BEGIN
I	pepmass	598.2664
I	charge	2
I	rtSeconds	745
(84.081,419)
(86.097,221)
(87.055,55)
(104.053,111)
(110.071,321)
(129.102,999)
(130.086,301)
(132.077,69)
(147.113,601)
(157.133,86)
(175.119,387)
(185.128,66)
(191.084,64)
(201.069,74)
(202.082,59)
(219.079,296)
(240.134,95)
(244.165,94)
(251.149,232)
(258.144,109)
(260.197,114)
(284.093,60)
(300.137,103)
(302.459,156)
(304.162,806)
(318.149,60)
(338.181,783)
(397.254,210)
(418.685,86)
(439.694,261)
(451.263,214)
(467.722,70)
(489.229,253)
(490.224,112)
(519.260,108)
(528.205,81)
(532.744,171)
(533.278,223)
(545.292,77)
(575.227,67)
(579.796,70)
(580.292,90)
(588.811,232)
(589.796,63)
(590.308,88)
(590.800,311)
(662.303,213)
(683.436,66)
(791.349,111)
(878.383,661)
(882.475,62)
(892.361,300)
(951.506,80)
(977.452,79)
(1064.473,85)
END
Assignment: MSVSEKDDER (confidence 99%)
Mods: none; Theoretical neutral mass: 1194.5187 Da; Bonds covered: 7 of 9; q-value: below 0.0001; Neutral mass: 1194.518 Da
Peak assignments:
y1 +R 175.119
y2 +E 304.162
y5 +KDD 662.303
y6 +E 791.349
y7 +S 878.383
y7^2 439.694
y8 +V 977.452
y8^2 489.229
y9 +S 1064.473
y9^2 532.744
b2 +MS 219.079
b3 +V 318.149
b8 892.361
b2-H2O 201.069
b3-H2O 300.137
a2 191.084
immonium K-NH3 84.081
immonium M 104.053

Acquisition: The sample analysed here came from Nasonia vitripennis. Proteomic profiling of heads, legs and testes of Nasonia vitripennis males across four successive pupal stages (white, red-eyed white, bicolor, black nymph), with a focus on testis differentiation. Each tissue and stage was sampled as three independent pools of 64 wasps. Enzyme used for proteolysis: trypsin. Instrument | Q Exactive HF.